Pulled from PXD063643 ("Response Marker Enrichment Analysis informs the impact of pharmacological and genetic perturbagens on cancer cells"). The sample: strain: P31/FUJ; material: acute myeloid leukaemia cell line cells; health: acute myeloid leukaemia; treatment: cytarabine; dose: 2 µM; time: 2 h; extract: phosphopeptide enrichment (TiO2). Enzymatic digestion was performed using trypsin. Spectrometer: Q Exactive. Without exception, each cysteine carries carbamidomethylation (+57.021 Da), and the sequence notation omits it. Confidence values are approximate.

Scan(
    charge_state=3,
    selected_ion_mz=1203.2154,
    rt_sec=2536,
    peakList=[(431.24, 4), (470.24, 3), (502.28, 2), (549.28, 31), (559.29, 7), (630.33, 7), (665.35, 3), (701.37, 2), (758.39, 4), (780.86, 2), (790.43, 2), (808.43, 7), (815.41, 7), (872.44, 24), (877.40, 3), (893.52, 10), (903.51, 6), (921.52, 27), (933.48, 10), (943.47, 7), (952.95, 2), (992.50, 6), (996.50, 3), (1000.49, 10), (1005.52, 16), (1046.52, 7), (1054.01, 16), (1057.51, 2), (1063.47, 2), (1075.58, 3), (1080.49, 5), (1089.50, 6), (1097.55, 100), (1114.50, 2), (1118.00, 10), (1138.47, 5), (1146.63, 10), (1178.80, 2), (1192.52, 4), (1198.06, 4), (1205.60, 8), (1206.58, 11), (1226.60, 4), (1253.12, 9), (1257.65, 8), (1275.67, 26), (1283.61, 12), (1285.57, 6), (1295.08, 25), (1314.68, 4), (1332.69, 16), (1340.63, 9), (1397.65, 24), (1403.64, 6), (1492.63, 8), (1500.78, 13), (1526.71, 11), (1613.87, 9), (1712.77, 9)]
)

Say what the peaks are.
y5: 431.24
y6: 502.28
y7: 559.29
y8: 630.33
y9: 701.37
y10: 758.39
y11: 815.41
y12: 872.44
y13: 943.47
y14: 1000.49
y15: 1097.55
y15++: 549.28
y16: 1226.60
y17: 1283.61
y18: 1340.63
y19: 1397.65
y20: 1526.71
y22: 1712.77
y27++: 1138.47
b4: 470.24
b7: 808.43
b8: 921.52
b10: 1075.58
b11: 1146.63
b12: 1275.67
b13: 1332.69
b15: 1500.78
b16: 1613.87
y27-H3PO4++: 1089.50
y28-H3PO4++: 1118.00
y32-H3PO4++: 1295.08
b7-H2O: 790.43
b8-H2O: 903.51
b12-H2O: 1257.65
b13-H2O: 1314.68
b20-H3PO4++: 992.50
a8: 893.52

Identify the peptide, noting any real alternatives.
ESPRPLQLPGAEGPAIS(ph)DGEEGGGEPGAGGGAAGAAGAGR
Confidence in the match: very strong

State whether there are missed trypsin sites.
Missed sites: 0.

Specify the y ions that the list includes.
y5, y6, y7, y8, y9, y10, y11, y12, y13, y14, y15, y16, y17, y18, y19, y20, y22 and y27.

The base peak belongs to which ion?
m/z 1097.55 is due to y15, that is, the last 15 residues (PGAGGGAAGAAGAGR), charge 1+.